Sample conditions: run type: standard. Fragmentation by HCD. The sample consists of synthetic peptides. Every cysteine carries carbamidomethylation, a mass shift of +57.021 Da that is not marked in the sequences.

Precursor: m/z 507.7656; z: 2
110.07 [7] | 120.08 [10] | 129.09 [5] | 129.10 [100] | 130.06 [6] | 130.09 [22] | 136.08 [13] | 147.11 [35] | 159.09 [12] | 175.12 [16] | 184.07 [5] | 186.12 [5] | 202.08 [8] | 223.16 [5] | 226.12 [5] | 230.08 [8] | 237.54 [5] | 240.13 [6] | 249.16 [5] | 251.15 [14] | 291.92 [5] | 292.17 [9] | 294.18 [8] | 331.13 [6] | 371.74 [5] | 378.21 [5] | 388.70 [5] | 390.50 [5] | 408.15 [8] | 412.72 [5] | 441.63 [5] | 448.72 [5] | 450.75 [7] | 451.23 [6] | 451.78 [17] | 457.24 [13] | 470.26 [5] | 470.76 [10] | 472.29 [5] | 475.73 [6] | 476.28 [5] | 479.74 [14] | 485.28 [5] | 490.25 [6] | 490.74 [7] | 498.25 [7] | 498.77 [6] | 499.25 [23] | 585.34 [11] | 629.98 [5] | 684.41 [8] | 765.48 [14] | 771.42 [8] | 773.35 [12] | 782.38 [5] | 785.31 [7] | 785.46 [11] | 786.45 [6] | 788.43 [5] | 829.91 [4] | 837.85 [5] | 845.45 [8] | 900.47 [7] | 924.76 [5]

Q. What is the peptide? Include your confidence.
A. NDTVKYFK
Confidence in the match: 99%

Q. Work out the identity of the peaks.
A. 120.08 = imm. F; 129.10 = y1-H2O; 130.09 = y1-NH3; 136.08 = imm. Y; 147.11 = y1; 202.08 = a2; 230.08 = b2; 294.18 = y2; 331.13 = b3; 450.75 = y7²⁺; 457.24 = y3; 498.77 = prec-H2O²⁺; 499.25 = prec-NH3²⁺; 585.34 = y4; 684.41 = y5; 785.46 = y6; 900.47 = y7

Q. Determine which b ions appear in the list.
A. b2 and b3.